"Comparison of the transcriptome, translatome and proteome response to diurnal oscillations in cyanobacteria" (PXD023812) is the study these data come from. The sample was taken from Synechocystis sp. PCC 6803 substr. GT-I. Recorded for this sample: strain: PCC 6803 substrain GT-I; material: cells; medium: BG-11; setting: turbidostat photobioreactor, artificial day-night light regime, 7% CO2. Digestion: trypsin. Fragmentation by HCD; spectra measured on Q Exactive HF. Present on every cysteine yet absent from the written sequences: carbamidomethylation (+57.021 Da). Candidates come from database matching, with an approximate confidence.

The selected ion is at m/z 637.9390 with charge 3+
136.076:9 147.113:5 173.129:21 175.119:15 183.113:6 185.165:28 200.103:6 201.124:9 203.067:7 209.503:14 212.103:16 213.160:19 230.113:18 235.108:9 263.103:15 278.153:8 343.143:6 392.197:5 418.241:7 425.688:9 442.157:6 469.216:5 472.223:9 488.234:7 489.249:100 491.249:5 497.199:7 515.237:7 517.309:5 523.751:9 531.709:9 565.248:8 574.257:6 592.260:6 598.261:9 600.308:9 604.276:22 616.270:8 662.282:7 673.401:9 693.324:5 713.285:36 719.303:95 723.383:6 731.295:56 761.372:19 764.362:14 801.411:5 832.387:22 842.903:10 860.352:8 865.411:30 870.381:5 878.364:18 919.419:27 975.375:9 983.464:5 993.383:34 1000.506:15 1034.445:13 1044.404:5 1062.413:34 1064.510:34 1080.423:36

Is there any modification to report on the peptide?
No, there is none to report.

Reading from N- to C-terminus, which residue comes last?
It is lysine (K).

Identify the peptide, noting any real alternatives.
ENRSEDFDSIDDPNMK
How sure: 99%
Not ruled out: none found

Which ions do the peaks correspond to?
489.249	y4
719.303	y6
731.295	b6
1080.423	b9
1062.413	b9-H2O
993.383	b8
919.419	y8
604.276	y5
832.387	y7
173.129	internal SI-CO
878.364	b7
212.103	internal PN
263.103	internal DF
1034.445	y9
235.108	internal DF-CO
472.223	y4-NH3
598.261	b5-H2O
201.124	internal SI
975.375	b8-H2O
531.709	b9-H2O++
278.153	y2
616.270	b5
860.352	b7-H2O
497.199	b8++
203.067	internal DS
343.143	internal PNM
442.157	internal DDPN
183.113	internal SI-H2O
469.216	b4-H2O
392.197	y3
147.113	y1

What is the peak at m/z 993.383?
The ion b8 gives the peak at m/z 993.383; it corresponds to the first 8 residues (ENRSEDFD), charge 1+.